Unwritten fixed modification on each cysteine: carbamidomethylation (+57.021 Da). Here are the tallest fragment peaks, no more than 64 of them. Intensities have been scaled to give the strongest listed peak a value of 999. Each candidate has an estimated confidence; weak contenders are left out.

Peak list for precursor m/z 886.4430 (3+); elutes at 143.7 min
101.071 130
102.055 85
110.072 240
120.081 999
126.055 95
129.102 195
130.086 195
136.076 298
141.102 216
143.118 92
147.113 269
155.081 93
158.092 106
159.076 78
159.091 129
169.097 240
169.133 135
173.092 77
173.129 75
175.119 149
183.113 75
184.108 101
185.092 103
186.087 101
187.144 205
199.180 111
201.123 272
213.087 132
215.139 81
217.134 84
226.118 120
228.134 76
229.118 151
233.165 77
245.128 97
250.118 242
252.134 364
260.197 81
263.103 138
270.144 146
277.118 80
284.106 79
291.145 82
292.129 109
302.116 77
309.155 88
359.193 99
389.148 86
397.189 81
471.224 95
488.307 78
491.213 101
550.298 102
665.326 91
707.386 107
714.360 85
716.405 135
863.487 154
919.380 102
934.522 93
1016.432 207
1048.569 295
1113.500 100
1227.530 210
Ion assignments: 147.113 (y1), 260.197 (y2), 187.144 (y3^2), 488.307 (y4), 863.487 (y7), 934.522 (y8), 1048.569 (y9), 309.155 (b3), 1227.530 (b11), 129.102 (y1-H2O), 130.086 (y1-NH3), 707.386 (y13-NH3^2), 291.145 (b3-H2O), 292.129 (b3-NH3), 184.108 (a2), 252.134 (int(PAT-H2O)), 270.144 (int(PAT)), 471.224 (int(PPFE)), 491.213 (int(FDLD)), 665.326 (int(PPPPFE)), 102.055 (immonium E), 120.081 (immonium F)
Candidate peptides: {"NPPPPFEFDADPATINAFDLDLIK": 0.90}
Precursor mass error: +0.4 ppm; Matched intensity: 44%; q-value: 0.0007; Protein match: BMA-PRP-21, isoform a (bma-prp-21, A0A0J9Y816); Protein positions: 123-146

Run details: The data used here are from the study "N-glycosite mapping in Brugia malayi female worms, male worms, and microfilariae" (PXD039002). Sample origin: Brugia malayi. Worm lysis in SDS/DTT, FASP trypsin digestion, optional Fbs1-GYR N-glycopeptide enrichment, PNGase F deglycosylation in 18O water; nanoLC C18 (Aurora 25 cm) 180 min gradient, Q Exactive, top-10 stepped-energy HCD, technical triplicates. Experimental condition: material: microfilariae; time: microfilariae; treatment: PNGase F deglycosylation in 18O water; extract: total tryptic peptides (no enrichment). Proteins were subjected to digestion with trypsin. The instrument was Q Exactive, and the fragmentation method was HCD.